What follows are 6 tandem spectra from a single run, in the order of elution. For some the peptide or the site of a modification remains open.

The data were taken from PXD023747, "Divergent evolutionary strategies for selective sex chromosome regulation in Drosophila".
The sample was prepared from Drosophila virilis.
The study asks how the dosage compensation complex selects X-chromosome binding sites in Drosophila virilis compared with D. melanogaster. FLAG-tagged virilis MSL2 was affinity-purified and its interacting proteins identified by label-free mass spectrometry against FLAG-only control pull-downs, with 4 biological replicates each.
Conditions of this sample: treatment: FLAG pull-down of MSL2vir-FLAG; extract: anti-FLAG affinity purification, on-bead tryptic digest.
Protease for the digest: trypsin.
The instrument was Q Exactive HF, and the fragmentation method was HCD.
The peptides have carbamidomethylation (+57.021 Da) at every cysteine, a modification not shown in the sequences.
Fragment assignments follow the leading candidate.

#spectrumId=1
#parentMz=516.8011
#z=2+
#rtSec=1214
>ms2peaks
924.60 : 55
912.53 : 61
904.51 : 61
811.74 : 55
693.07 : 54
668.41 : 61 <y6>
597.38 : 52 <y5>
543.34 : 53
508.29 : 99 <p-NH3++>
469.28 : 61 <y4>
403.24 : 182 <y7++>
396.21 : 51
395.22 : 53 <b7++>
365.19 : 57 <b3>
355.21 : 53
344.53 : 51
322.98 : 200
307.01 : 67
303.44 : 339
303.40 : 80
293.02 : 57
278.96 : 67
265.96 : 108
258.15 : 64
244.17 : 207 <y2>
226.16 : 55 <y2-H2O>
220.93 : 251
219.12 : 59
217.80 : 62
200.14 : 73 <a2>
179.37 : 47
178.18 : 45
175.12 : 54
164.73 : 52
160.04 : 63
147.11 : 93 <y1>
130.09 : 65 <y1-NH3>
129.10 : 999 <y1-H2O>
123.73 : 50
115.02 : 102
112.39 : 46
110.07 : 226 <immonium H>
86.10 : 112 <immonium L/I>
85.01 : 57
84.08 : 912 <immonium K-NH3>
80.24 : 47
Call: LNHAKPQPK
Certainty: 95%
Modifications: none
Error: +0.0 ppm
Neutral mass: 1031.588 Da
Order taken from the database: L1-N2, P6-Q7

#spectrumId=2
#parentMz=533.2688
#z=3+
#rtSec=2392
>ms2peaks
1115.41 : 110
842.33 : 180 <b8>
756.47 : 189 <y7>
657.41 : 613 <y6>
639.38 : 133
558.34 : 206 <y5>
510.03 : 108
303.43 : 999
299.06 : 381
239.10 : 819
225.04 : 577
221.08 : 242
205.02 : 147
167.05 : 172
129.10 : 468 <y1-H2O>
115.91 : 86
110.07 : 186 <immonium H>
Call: SSHENDTAVVSRAPK
Certainty: 60%
Runners-up: another sequence or form, 40%
Neutral mass: 1596.785 Da

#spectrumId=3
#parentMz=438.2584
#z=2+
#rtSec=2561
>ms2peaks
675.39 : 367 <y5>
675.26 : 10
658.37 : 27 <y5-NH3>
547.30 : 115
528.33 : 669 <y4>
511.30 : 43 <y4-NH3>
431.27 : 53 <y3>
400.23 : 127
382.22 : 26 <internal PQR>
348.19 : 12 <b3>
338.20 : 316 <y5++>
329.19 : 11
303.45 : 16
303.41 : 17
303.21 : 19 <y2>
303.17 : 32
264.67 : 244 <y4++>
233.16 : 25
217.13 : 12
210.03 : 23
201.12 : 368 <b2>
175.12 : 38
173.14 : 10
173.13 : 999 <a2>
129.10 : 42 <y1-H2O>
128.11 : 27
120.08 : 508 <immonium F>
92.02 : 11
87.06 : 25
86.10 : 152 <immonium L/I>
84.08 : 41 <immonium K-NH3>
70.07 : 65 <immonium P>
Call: SIFPQRK
Certainty: 70%
Runners-up: another sequence or form, 30%
Neutral mass: 874.502 Da

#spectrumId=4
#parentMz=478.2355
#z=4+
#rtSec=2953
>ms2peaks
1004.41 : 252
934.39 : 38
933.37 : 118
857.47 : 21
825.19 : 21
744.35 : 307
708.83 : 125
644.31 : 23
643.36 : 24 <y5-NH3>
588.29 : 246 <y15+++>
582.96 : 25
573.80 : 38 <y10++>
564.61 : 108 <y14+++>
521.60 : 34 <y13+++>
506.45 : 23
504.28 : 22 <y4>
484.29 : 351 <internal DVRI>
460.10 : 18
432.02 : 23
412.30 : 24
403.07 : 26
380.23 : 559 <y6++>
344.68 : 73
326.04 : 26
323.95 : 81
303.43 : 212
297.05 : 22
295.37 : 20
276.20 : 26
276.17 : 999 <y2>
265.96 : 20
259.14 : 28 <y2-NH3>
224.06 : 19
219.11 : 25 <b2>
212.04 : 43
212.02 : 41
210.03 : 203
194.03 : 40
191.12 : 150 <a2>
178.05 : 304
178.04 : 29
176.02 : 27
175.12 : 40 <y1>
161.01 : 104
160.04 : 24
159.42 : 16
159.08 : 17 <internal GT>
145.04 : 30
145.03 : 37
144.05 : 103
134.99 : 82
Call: FAEREMGTNDVRIDTR
Certainty: 95%
Modifications: none
Error: +0.9 ppm
Neutral mass: 1908.913 Da
Order taken from the database: R4-M6, G7-D10, V11-R12, I13-D14

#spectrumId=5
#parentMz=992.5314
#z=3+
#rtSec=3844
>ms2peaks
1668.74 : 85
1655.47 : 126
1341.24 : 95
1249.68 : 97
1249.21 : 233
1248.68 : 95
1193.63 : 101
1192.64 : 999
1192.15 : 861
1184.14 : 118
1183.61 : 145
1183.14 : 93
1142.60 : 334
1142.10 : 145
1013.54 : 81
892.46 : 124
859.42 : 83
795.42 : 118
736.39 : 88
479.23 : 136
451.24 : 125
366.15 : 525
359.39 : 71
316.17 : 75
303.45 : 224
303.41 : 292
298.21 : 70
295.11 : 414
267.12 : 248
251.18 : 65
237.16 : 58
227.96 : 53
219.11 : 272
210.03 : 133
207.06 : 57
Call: none found
Neutral mass: 2974.572 Da

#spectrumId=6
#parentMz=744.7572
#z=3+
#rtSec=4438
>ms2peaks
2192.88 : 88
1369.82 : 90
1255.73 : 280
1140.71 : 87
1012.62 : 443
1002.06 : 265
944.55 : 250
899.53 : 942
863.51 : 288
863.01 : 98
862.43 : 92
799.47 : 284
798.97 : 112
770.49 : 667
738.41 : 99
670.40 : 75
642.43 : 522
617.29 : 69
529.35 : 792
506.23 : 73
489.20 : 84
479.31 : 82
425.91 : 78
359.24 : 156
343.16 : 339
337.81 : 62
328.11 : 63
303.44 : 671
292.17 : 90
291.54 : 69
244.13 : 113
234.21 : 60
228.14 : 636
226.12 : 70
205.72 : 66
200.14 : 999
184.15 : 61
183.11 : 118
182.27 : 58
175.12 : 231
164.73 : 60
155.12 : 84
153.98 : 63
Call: unknown
Neutral mass: 2231.250 Da
Several fragments fit a peptide of similar m/z: NLDYKEVLDKLEQIGIAIR, charge 3, m/z 744.09; its peaks: 175.12 = y1 | 228.14 = b2 | 343.16 = b3 | 359.24 = y3 | 506.23 = b4 | 529.35 = y5 | 642.43 = y6 | 770.49 = y7 | 862.43 = b7 | 899.53 = y8 | 1012.62 = y9 | 1140.71 = y10